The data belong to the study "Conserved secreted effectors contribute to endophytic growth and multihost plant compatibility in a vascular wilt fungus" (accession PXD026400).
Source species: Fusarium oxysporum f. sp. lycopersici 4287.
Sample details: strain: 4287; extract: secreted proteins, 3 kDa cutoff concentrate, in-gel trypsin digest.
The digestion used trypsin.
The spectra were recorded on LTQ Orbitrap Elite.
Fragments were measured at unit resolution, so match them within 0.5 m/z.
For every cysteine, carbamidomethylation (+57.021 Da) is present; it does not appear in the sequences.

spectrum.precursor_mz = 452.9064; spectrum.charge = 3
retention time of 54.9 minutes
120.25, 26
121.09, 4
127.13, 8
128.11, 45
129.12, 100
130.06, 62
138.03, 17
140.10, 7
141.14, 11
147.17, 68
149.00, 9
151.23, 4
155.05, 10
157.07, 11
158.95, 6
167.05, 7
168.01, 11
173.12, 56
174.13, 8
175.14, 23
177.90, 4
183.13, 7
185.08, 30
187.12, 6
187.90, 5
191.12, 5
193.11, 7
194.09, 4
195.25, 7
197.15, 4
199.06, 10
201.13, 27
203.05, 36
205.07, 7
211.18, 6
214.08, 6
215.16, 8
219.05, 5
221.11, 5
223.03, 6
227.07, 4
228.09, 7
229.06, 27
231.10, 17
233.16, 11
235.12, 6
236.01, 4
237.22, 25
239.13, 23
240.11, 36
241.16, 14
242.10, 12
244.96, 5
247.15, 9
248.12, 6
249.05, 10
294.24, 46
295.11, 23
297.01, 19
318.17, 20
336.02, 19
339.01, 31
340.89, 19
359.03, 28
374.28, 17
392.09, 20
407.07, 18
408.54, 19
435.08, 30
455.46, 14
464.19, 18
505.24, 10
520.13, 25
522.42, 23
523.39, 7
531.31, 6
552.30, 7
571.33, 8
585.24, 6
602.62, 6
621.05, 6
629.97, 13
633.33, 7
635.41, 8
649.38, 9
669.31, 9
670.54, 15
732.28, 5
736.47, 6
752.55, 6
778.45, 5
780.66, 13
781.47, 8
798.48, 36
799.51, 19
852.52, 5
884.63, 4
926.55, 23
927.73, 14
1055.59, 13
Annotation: 120.25: imm. F, 129.12: y(1)-H2O, 147.17: y(1), 173.12: a(2), 183.13: b(2)-H2O, 201.13: b(2), 294.24: y(2), 522.42: y(4), 669.31: y(5), 798.48: y(6), 799.51: y(6) isotope, 926.55: y(7), 927.73: y(7) isotope, 1055.59: y(8)
Leading candidate: VTTEKEFDLFK [0.99]
Mods: none
Molecular formula: C63H97N13O20
Theoretical neutral mass: 1355.6973 Da
Share of listed intensity explained: 30%
Source protein: 1,3-beta-glucanosyltransferase (FOXG_05331, A0A0J9UVE4)
Location: 313-323
Neutral mass: 1355.697 Da
Order not fixed by the main ion series: V1-T2, D8-L9